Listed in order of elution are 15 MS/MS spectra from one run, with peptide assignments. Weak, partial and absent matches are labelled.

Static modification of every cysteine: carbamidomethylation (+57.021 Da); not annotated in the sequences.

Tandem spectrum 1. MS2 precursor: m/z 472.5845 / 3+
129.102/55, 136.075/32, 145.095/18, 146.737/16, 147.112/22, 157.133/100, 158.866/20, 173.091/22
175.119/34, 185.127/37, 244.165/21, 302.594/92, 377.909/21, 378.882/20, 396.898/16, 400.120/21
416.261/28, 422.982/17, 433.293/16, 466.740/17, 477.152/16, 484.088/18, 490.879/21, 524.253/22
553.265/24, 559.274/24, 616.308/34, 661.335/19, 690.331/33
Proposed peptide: AIALDNKHGFSSR
Assignment confidence: near certain, 99%
Modified residues: none | Share of listed intensity explained: 36% | Protein match: RRM domain-containing protein (ASPBRDRAFT_43218, A0A1L9UJI4) | Location: 134-146 | Organism: Aspergillus brasiliensis | Observed mass: 1414.732 Da
Marked peaks: y1 at 175.12, y5 at 553.27, y6 at 690.33, y8^2+ at 466.74, y9^2+ at 524.25, y11^2+ at 616.31, b2 at 185.13, a2 at 157.13

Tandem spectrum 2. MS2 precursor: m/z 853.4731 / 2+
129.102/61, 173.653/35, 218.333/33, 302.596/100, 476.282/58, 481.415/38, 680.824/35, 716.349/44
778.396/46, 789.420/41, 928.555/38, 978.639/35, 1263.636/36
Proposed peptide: KSKVDELKPEYIEK
Assignment confidence: toss-up, 60%
Next best: other (toss-up, 40%)
Observed mass: 1704.932 Da
Marked peaks: y6 at 778.40, y10 at 1263.64, y13^2+ at 789.42, b8 at 928.56, y1-H2O at 129.10

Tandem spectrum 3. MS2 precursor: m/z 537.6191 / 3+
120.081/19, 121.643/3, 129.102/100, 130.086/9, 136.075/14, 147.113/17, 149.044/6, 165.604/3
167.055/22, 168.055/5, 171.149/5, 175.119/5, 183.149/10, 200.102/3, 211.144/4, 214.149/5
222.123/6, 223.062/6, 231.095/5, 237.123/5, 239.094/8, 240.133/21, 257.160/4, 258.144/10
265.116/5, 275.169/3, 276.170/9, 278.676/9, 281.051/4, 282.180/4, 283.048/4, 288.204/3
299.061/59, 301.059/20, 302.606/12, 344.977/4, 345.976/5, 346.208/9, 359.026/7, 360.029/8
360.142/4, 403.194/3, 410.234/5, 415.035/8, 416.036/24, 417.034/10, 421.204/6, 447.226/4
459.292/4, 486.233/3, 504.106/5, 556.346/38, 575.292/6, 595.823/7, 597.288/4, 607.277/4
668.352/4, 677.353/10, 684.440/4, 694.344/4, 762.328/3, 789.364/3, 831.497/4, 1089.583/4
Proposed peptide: EKYTEEFKPIAQK
Assignment confidence: near certain, 99%
Modified residues: none | Share of listed intensity explained: 49% | Protein match: Protein disulfide-isomerase (ASPBRDRAFT_191653, A0A1L9UUR7) | Location: 264-276 | Organism: Aspergillus brasiliensis | Observed mass: 1609.835 Da
Marked peaks: y1 at 147.11, y2 at 275.17, y3 at 346.21, y4 at 459.29, y5 at 556.35, y5^2+ at 278.68, y6 at 684.44, y7 at 831.50, y9 at 1089.58, y10^2+ at 595.82, y11^2+ at 677.35, b2 at 258.14, b3 at 421.20, y1-H2O at 129.10, y1-NH3 at 130.09, y2-H2O at 257.16, y11-H2O^2+ at 668.35, b2-H2O at 240.13, b3-H2O at 403.19, b6-H2O at 762.33, internal PIA at 282.18, internal TEE at 360.14, immonium F at 120.08, immonium Y at 136.08

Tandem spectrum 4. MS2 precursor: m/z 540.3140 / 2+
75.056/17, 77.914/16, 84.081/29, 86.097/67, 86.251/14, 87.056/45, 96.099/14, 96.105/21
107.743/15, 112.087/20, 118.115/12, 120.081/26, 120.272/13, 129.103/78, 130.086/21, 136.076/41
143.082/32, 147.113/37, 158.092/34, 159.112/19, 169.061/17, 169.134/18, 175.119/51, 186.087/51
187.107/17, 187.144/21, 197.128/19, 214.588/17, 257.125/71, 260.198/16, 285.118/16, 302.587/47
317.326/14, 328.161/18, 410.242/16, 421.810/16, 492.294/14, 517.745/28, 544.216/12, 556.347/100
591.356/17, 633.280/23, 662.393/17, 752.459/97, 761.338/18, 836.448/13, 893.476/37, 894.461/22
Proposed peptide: AANAPVPVGGVK
Assignment confidence: very likely, 90%
Modified residues: none | Share of listed intensity explained: 32% | Protein match: RRM domain-containing protein (ASPBRDRAFT_202254, A0A1L9UZX0) | Location: 31-42 | Organism: Aspergillus brasiliensis | Observed mass: 1078.613 Da
Marked peaks: y1 at 147.11, y6 at 556.35, b2 at 143.08, b3 at 257.13, b4 at 328.16, y1-H2O at 129.10, y1-NH3 at 130.09, internal PVGGV at 410.24, immonium K-NH3 at 84.08, immonium N at 87.06

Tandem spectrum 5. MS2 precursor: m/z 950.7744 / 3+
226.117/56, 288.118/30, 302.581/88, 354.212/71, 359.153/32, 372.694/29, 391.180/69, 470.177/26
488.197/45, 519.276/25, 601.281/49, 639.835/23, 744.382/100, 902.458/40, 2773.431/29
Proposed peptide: TDAAEISESPSTAEGSSGSALGTPQKPTSS
Assignment confidence: very likely, 90%
Modified residues: none | Share of listed intensity explained: 77% | Protein match: Protein phosphatase 2C homolog 2 (ASPBRDRAFT_29204, A0A1L9UQQ7) | Location: 374-403 | Organism: Aspergillus brasiliensis | Observed mass: 2849.301 Da
Marked peaks: y4 at 391.18, y5 at 519.28, y7 at 744.38, y7^2+ at 372.69, y9 at 902.46, b3 at 288.12, b4 at 359.15, b5 at 488.20, b6 at 601.28, internal PQ at 226.12, internal PQK at 354.21

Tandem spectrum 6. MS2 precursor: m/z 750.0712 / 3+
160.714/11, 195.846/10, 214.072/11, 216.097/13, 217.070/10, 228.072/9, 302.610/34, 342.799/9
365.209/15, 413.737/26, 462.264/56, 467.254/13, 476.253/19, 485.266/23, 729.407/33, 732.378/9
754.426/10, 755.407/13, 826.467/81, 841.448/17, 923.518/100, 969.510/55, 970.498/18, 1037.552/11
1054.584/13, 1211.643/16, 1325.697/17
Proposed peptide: QSRLPTASQIENPPPPLSSTK
Assignment confidence: very likely, 90%
Modified residues: none | Share of listed intensity explained: 76% | Protein match: Sphingolipid long chain base-responsive protein PIL1 (ASPBRDRAFT_673367, A0A1L9UMG1) | Location: 9-29 | Organism: Aspergillus brasiliensis | Observed mass: 2247.192 Da
Marked peaks: y7 at 729.41, y7^2+ at 365.21, y8 at 826.47, y8^2+ at 413.74, y9 at 923.52, y9^2+ at 462.26, y10 at 1037.55, b2 at 216.10, b7 at 754.43, b8 at 841.45, b9 at 969.51, b9^2+ at 485.27, b11 at 1211.64, b12 at 1325.70, b9-H2O^2+ at 476.25

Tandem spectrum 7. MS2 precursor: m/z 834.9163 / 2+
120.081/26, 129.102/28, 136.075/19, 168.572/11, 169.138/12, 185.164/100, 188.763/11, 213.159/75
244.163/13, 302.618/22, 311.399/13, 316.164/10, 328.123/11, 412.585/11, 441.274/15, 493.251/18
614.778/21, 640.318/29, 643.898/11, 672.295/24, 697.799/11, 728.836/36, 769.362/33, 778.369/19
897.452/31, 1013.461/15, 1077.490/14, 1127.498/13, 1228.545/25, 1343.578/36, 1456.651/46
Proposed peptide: IVLDTDDKEFGGFGR
Assignment confidence: near certain, 99%
Modified residues: none | Share of listed intensity explained: 72% | Protein match: 1,4-alpha-glucan-branching enzyme (ASPBRDRAFT_165825, A0A1L9UZT2) | Location: 639-653 | Organism: Aspergillus brasiliensis | Observed mass: 1667.818 Da
Marked peaks: y5 at 493.25, y6 at 640.32, y7 at 769.36, y8 at 897.45, y10 at 1127.50, y11 at 1228.55, y11^2+ at 614.78, y12 at 1343.58, y12^2+ at 672.30, y13 at 1456.65, y13^2+ at 728.84, y14^2+ at 778.37, b2 at 213.16, b4 at 441.27, a2 at 185.16, immonium F at 120.08

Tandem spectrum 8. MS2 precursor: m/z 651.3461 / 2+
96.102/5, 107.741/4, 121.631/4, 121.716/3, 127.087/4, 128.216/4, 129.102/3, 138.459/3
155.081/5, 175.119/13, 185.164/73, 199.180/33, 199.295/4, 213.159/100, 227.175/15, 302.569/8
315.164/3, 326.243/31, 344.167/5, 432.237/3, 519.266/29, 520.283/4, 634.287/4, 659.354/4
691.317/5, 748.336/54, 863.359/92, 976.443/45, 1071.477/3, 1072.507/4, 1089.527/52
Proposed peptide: VILIDGGDSAWR
Assignment confidence: near certain, 99%
Modified residues: none | Share of listed intensity explained: 90% | Protein match: Alcohol dehydrogenase-like N-terminal domain-containing protein (ASPBRDRAFT_45633, A0A1L9UCB3) | Location: 252-263 | Organism: Aspergillus brasiliensis | Observed mass: 1300.678 Da
Marked peaks: y1 at 175.12, y3 at 432.24, y4 at 519.27, y5 at 634.29, y6 at 691.32, y7 at 748.34, y8 at 863.36, y9 at 976.44, y10 at 1089.53, b2 at 213.16, b3 at 326.24, y2-NH3 at 344.17, y10-NH3 at 1072.51, a2 at 185.16, internal IL-CO at 199.18, internal IL at 227.18

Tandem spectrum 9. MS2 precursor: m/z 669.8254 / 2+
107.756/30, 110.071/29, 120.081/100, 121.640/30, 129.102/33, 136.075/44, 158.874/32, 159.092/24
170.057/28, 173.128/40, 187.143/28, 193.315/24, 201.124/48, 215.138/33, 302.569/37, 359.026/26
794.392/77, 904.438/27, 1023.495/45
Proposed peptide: DSITQGFTWGAR
Assignment confidence: toss-up, 60%
Next best: other (toss-up, 40%)
Observed mass: 1337.636 Da
Marked peaks: y7 at 794.39, y9 at 1023.50, y8-H2O at 904.44, immonium F at 120.08, immonium W at 159.09

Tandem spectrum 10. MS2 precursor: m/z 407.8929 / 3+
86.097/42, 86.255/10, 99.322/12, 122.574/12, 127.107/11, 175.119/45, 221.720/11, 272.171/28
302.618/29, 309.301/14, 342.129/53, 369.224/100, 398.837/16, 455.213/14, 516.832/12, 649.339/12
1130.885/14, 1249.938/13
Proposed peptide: IWPEDLVPPR
Assignment confidence: very likely, 90%
Modified residues: none | Share of listed intensity explained: 63% | Protein match: Catalase (ASPBRDRAFT_130627, A0A1L9UD77) | Location: 324-333 | Organism: Aspergillus brasiliensis | Observed mass: 1220.657 Da
Marked peaks: y1 at 175.12, y2 at 272.17, y3 at 369.22, internal PED at 342.13, internal PEDL at 455.21, immonium L/I at 86.10

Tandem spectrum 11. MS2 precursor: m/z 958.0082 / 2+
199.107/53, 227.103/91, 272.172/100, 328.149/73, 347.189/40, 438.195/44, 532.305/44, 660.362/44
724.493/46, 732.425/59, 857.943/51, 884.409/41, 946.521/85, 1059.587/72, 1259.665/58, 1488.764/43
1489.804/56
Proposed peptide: LSPETQEAIDVSISNIAK
Assignment confidence: very likely, 90%
Modified residues: none | Share of listed intensity explained: 63% | Protein match: Histidine biosynthesis trifunctional protein (ASPBRDRAFT_27361, A0A1L9URY9) | Location: 502-519 | Organism: Aspergillus brasiliensis | Observed mass: 1914.002 Da
Marked peaks: y5 at 532.31, y7 at 732.43, y9 at 946.52, y10 at 1059.59, y12 at 1259.67, y14 at 1488.76, y16^2+ at 857.94, internal PE-CO at 199.11, internal PE at 227.10, internal PET at 328.15

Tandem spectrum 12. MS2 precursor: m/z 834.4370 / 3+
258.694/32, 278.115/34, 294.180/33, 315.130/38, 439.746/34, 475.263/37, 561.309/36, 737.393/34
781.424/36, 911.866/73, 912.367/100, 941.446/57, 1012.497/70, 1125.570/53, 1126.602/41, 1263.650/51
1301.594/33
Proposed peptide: IGHVLFNPAAENILATASGDYTVK
Assignment confidence: very likely, 90%
Modified residues: none | Share of listed intensity explained: 47% | Protein match: Coronin (ASPBRDRAFT_665186, A0A1L9UYF9) | Location: 142-165 | Organism: Aspergillus brasiliensis | Observed mass: 2500.289 Da
Marked peaks: y9 at 941.45, y10 at 1012.50, y11 at 1125.57, b7 at 781.42, b8^2+ at 439.75, b9^2+ at 475.26, b12 at 1263.65, internal AEN at 315.13

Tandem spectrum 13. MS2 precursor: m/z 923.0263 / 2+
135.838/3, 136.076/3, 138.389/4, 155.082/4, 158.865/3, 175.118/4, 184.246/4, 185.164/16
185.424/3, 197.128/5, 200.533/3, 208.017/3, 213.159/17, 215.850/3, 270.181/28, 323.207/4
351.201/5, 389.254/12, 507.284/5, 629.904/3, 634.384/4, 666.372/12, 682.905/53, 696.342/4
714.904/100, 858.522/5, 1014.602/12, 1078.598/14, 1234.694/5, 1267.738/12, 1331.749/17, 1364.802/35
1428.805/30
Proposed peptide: VLGFPPGVGVLLLM[Oxidation]FNR
Assignment confidence: near certain, 99%
Modified residues: oxidation on M14 | Share of listed intensity explained: 83% | Protein match: linoleate 8R-lipoxygenase (ASPBRDRAFT_127895, A0A1L9UH05) | Location: 255-271 | Organism: Aspergillus brasiliensis | Observed mass: 1844.038 Da
Marked peaks: y1 at 175.12, y5 at 696.34, y9 at 1078.60, y11 at 1234.69, y12 at 1331.75, y12^2+ at 666.37, y13 at 1428.81, y13^2+ at 714.90, b2 at 213.16, b3 at 270.18, y7-CH4SO at 858.52, y9-CH4SO at 1014.60, y13-CH4SO at 1364.80, y13-CH4SO^2+ at 682.91, a2 at 185.16, internal PG at 155.08, internal PPGV at 351.20

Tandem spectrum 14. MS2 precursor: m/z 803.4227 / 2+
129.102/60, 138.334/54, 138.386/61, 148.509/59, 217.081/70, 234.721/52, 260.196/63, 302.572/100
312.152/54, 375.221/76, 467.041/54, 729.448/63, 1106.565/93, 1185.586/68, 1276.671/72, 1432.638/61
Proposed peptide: DTIGLDFDGLLADIK
Assignment confidence: very likely, 90%
Modified residues: none | Share of listed intensity explained: 52% | Protein match: Aspartate aminotransferase (ASPBRDRAFT_75586, A0A1L9UGV4) | Location: 184-198 | Organism: Aspergillus brasiliensis | Observed mass: 1604.831 Da
Marked peaks: y2 at 260.20, y3 at 375.22, y7 at 729.45, y10 at 1106.57, y12 at 1276.67, b2 at 217.08, y1-H2O at 129.10, b3-H2O at 312.15

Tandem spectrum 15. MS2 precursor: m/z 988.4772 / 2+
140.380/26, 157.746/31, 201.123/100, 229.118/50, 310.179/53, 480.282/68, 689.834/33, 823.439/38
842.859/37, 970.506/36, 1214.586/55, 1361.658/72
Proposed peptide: DLESGLFDEFTLEGIYK
Assignment confidence: very likely, 90%
Modified residues: none | Share of listed intensity explained: 72% | Protein match: C2H2-type domain-containing protein (ASPBRDRAFT_131779, A0A1L9UB76) | Location: 181-197 | Organism: Aspergillus brasiliensis | Observed mass: 1974.940 Da
Marked peaks: y2 at 310.18, y4 at 480.28, y8 at 970.51, y10 at 1214.59, y11 at 1361.66, b2 at 229.12, a2 at 201.12

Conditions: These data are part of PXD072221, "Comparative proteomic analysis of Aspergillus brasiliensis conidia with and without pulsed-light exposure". The sample under study is from Aspergillus brasiliensis CBS 101740. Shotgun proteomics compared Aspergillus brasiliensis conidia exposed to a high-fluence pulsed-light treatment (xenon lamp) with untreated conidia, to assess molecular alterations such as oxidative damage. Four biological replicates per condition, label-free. Sample details: strain: CBS 101740; material: conidia; treatment: untreated control; dose: 0 J/cm2. Protein cleavage by trypsin. The data come from Q Exactive HF.